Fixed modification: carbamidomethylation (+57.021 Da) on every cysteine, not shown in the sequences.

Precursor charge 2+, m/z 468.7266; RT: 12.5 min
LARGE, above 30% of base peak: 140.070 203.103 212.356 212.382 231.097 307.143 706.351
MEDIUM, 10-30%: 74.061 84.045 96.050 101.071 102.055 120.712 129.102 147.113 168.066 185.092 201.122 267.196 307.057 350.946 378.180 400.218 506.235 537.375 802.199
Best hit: TESLQACK
Assignment confidence: fair
Not ruled out: TESIQACK (speculative)
I/L variants: identical fragment masses.
Neutral mass: 935.439 Da
Ions assigned under the best match:
mz,ion
147.113,y(1)
307.143,y(2)
378.180,y(3)
506.235,y(4)
706.351,y(6)
231.097,b(2)
129.102,y(1)-H2O
74.061,a(1)
203.103,a(2)
201.122,int(SL)
400.218,int(SLQA)
84.045,immonium E-H2O
101.071,immonium Q
102.055,immonium E

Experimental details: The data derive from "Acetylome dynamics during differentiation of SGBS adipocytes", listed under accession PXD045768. The sample was obtained from Homo sapiens. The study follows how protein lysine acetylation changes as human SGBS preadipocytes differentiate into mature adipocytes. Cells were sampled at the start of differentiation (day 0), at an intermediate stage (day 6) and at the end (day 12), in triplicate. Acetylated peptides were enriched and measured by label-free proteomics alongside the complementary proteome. The digesting enzyme was trypsin. The instrument was Q Exactive HF.